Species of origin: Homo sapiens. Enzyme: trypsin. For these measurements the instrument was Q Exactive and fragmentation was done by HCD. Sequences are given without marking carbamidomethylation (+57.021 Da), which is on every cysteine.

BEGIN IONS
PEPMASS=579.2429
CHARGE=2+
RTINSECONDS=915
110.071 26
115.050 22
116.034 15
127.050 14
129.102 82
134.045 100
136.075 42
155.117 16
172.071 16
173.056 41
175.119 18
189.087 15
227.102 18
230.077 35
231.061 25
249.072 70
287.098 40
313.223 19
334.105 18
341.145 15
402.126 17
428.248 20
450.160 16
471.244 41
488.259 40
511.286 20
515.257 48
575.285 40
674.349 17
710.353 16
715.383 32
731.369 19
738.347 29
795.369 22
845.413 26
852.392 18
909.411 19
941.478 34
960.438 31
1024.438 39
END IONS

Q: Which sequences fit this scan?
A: KLADM[Oxidation]YGGGDD, 0.99

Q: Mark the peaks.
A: 116.034 [y1-H2O], 134.045 [y1], 136.075 [Y immonium], 172.071 [int(GGG)], 230.077 [int(GGD)], 231.061 [y2-H2O], 249.072 [y2], 287.098 [int(GGGD)], 313.223 [b3], 334.105 [int(ADM[Oxidation])], 402.126 [y5-H2O], 428.248 [b4], 511.286 [b5-CH4SO], 575.285 [b5], 674.349 [b6-CH4SO], 710.353 [a6], 731.369 [b7-CH4SO], 738.347 [b6], 795.369 [b7], 845.413 [b9-CH4SO], 852.392 [b8], 909.411 [b9], 960.438 [b10-CH4SO], 1024.438 [b10]

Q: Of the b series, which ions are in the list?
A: b3, b4, b5, b6, b7, b8, b9 and b10.

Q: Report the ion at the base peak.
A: The ion at m/z 134.045 is y1, corresponding to the last residue (D), charge 1+.

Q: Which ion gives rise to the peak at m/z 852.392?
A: The peak at m/z 852.392 is b8: the first 8 residues (KLADMYGG), charge 1+.